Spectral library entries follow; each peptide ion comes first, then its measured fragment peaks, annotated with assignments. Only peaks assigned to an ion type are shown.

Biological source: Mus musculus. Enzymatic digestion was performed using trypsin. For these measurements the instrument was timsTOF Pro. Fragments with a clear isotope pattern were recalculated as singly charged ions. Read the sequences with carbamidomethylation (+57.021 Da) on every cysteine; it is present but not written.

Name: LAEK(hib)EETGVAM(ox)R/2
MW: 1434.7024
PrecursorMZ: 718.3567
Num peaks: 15
393.192 3 y3
528.299 1 b4
549.283 3 y5
650.332 5 y6
657.341 2 b5
779.375 6 y7
786.393 3 b6
844.415 2 y8-CH4SO
887.438 2 b7
908.420 3 y8
1043.525 3 b9
1122.546 6 y9
1251.587 8 y10
1322.637 2 y11
1435.711 100 precursor
Reliability: high

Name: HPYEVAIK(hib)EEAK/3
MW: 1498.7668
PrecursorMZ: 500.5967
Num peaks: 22
235.121 2 b2
344.182 2 K(hib)E internal
390.166 1 PYE internal
402.229 3 y6^2
437.746 6 y7^2
458.221 3 y4-H2O
476.240 9 y4
527.224 10 b4
560.269 5 PYEVA internal
608.284 12 b5-H2O
626.292 54 b5
672.359 3 y5-H2O
677.334 4 b11^2
690.367 100 y5
697.329 58 b6
785.435 8 y6-H2O
803.451 46 y6
810.416 15 b7
856.479 2 y7-H2O
874.488 22 y7
973.570 1 y8
1024.548 11 b8
Reliability: high

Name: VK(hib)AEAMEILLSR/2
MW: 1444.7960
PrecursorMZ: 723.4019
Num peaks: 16
262.148 2 y2
314.208 8 b2
385.244 4 b3
488.318 5 y4
514.281 2 b4
585.317 2 b5
601.398 3 y5
716.363 3 b6
730.440 1 y6
845.410 3 b7
861.484 8 y7
932.525 9 y8
1061.573 4 y9
1132.603 34 y10
1346.732 9 y11
1445.797 100 precursor
Reliability: high